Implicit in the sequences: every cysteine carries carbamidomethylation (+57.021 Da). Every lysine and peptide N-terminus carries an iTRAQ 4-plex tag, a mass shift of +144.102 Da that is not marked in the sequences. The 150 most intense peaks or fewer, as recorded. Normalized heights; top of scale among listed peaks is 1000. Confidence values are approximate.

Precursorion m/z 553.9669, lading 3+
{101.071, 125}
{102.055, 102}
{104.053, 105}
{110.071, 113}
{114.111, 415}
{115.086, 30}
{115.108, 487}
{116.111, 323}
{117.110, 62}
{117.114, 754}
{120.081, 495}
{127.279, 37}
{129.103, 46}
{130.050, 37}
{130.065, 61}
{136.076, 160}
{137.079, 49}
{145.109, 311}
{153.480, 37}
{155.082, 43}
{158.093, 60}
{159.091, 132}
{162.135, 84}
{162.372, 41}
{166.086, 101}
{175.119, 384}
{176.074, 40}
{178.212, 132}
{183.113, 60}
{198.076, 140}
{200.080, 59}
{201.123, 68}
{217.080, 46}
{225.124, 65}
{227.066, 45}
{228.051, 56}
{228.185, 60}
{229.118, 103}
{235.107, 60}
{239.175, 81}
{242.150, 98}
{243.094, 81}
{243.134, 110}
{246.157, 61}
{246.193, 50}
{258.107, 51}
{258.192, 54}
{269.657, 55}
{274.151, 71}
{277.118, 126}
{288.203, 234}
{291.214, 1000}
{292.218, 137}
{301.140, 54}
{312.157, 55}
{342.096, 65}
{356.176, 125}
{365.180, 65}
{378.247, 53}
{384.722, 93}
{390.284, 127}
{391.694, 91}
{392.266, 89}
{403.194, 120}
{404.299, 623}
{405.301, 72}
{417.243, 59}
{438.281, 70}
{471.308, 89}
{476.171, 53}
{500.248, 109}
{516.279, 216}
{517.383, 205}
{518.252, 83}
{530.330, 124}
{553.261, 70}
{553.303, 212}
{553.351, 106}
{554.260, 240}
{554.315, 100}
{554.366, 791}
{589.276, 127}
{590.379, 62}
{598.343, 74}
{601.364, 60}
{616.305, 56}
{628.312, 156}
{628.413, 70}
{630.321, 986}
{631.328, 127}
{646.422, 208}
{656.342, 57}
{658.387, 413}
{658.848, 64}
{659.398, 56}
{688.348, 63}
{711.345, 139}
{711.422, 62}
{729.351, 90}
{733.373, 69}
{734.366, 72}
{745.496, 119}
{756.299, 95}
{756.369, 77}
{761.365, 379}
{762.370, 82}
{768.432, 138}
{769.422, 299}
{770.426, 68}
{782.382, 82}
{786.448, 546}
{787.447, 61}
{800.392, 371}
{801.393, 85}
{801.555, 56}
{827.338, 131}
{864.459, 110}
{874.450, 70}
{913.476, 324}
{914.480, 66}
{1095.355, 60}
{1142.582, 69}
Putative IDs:
- EELNMIQGALELR (99%)
Mods: only the fixed ones
Formula: C68[13C]3H122N19[15N]O23S
Precursor error: +0.3 ppm
Explained intensity: 41%
Backbone bonds with an ion: 12 of 12
Taxon: Mus musculus
Precursor neutral mass: 1658.879 Da
Order taken from the database: none
Labelled peaks:
  101.071 Imm-Q
  102.055 Imm-E
  104.053 Imm-M
  114.111 reporter ion
  115.108 reporter ion
  116.111 reporter ion
  117.110 reporter ion
  117.114 reporter ion
  145.109 cleaved tag
  158.093 y(1)-NH3
  175.119 y(1)
  242.150 internal-GAL
  246.157 a(1)
  274.151 b(1)
  288.203 y(2)
  384.722 y(7)-H2O++
  403.194 b(2)
  417.243 y(3)
  516.279 b(3)
  530.330 y(4)
  601.364 y(5)
  630.321 b(4)
  631.328 b(4) isotope
  658.387 y(6)
  761.365 b(5)
  762.370 b(5) isotope
  768.432 y(7)-H2O
  769.422 y(7)-NH3
  770.426 y(7)-NH3 isotope
  786.448 y(7)
  787.447 y(7) isotope
  874.450 b(6)

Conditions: The sample analysed here came from Mus musculus. Sample conditions: material: sperm; itraq mix: Cmtm4 knockout and wild type. The proteins underwent trypsin digestion. Acquired on Q Exactive.